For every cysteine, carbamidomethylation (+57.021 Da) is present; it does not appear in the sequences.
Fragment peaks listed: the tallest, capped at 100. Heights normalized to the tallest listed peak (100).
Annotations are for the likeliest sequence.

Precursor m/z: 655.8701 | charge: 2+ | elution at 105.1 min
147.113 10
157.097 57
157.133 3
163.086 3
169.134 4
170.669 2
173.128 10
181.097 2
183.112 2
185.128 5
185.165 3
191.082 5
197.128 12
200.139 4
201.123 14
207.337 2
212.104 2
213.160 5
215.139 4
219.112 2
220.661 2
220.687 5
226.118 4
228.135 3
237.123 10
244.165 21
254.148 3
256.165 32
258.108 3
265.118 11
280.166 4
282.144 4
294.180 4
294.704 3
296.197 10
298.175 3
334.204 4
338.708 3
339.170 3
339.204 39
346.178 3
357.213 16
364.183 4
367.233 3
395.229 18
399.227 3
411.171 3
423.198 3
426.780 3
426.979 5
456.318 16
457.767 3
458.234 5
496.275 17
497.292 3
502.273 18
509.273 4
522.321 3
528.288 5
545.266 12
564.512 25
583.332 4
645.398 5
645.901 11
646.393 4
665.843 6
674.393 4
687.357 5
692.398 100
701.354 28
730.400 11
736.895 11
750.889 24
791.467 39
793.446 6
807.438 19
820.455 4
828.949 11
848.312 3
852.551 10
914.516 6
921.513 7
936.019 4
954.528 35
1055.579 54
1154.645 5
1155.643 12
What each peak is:
147.113: y1 +K
294.180: y2 +F
395.229: y3 +T
496.275: y4 +T
298.175: y5^2 +V
692.398: y6 +P
791.467: y7 +V
954.528: y8 +Y
1055.579: y9 +T
528.288: y9^2
1154.645: y10 +V
157.097: b1 +[Carbamyl]-L
256.165: b2 +V
357.213: b3 +T
674.393: y6-H2O
339.204: b3-H2O
169.134: VP-CO internal
173.128: VT-CO internal
183.112: VT-H2O internal
197.128: VP internal
201.123: VT internal
237.123: TY-CO internal
265.118: TY internal
296.197: VPV internal
399.227: PVTT internal
Assignment: [Carbamyl]-LVTYVPVTTFK [almost certain, 99%]
PTMs: carbamylation on the N-terminus
Elemental formula: C63H99N13O17
Error: -1.9 ppm
Protein match: Large ribosomal subunit protein eL31 (RPL31, P62899)
Protein positions: 105-115
Taxon: Homo sapiens
Precursor neutral mass: 1309.726 Da
Order not fixed by the main ion series: none

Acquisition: Source species: Homo sapiens. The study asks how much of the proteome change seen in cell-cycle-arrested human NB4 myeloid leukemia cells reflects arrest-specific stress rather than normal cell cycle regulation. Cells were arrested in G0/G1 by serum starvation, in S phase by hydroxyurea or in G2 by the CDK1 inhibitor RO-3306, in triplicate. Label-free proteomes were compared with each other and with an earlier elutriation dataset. Sample conditions: strain: NB4; material: cells; medium: RPMI-1640; method: label-free nanoLC-MS/MS, Q Exactive, Top10 HCD. Fragmentation by HCD.